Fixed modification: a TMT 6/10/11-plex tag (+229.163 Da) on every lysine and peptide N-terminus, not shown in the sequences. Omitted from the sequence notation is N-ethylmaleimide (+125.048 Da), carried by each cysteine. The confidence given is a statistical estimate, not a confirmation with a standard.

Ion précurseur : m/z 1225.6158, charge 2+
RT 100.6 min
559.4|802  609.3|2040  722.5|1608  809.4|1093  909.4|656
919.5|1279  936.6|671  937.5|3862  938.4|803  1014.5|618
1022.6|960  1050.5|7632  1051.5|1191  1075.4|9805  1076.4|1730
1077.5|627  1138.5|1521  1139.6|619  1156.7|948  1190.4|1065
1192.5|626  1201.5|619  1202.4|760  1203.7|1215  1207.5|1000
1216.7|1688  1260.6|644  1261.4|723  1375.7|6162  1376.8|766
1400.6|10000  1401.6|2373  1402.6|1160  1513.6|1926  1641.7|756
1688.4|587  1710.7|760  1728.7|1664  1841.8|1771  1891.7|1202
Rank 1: ESLYSQLPIDSFTMPSYSR 99%
Modified residues: only the fixed ones
Molecular formula: C107[13C]4H169N24[15N]O35S
Calculated monoisotopic mass: 2449.2038 Da
Explained intensity: 84%
Bond coverage: 8 of 18
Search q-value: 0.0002
Protein match: Phosphatidylinositol 4,5-bisphosphate 3-kinase catalytic subunit alpha isoform (Pik3ca, P42337)
Species: Mus musculus
Observed mass: 2449.217 Da
Order not shown by the fragments: E1-L3, P8-I9, S11-M14, P15-R19
What each peak is: y5 = 609.3 | y9 = 1075.4 | y10 = 1190.4 | y12 = 1400.6 | y13 = 1513.6 | y14 = 1641.7 | y15 = 1728.7 | y16 = 1891.7 | b3 = 559.4 | b4 = 722.5 | b5 = 809.4 | b6 = 937.5 | b7 = 1050.5 | b9 = 1260.6 | b10 = 1375.7 | b14 = 1841.8 | b6-H2O = 919.5 | a6 = 909.4 | a7 = 1022.6 | p-H2O²⁺ = 1216.7 | b6 M+1 = 938.4 | b7 M+1 = 1051.5 | y9 M+1 = 1076.4 | b10 M+1 = 1376.8 | y12 M+1 = 1401.6

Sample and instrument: Organism(s): Mus musculus. The proteins underwent trypsin digestion. Spectra were recorded on LTQ Orbitrap Velos using CID fragmentation. Fragment tolerance: 0.5 m/z.